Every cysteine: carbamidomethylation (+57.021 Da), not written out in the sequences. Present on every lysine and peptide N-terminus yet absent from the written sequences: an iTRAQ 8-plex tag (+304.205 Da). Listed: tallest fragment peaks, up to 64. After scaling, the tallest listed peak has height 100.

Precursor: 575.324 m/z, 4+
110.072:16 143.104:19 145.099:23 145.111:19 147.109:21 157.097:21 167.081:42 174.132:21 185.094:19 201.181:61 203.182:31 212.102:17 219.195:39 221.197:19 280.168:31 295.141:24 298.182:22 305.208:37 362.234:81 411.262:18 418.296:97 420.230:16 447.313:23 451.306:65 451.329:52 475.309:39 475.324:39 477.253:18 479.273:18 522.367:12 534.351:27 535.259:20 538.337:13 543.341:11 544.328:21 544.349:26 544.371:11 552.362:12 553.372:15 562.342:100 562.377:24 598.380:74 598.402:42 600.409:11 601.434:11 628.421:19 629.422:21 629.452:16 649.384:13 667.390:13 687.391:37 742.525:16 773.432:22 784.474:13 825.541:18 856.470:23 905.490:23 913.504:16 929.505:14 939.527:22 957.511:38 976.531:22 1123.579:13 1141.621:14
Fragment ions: 451.329 -> y1 +K; 598.380 -> y2 +F; 784.474 -> y4 +SV; 913.504 -> y5 +E; 362.234 -> b1 +G; 475.324 -> b2 +L; 562.342 -> b3 +S; 773.432 -> b5 +PN; 544.349 -> b3-H2O; 856.470 -> b6-H2O; 957.511 -> b7-H2O; 1141.621 -> b9-H2O; 447.313 -> a2; 534.351 -> a3; 305.208 -> tag ion
Best hit: GLSPNTTPSLLESVFK
Confidence: very high
Modified residues: only the fixed ones | Intensity explained: 33% | Precursor neutral mass: 2297.267 Da

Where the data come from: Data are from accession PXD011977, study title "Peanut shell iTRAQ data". The sample under study is from Arachis hypogaea. Conditions of this sample: run type: fraction series; material: shell; extract: high-pH reversed-phase peptide fraction; itraq channels: mixed treatment conditions. Digested with trypsin. The experiment used TripleTOF 5600 as its mass spectrometer.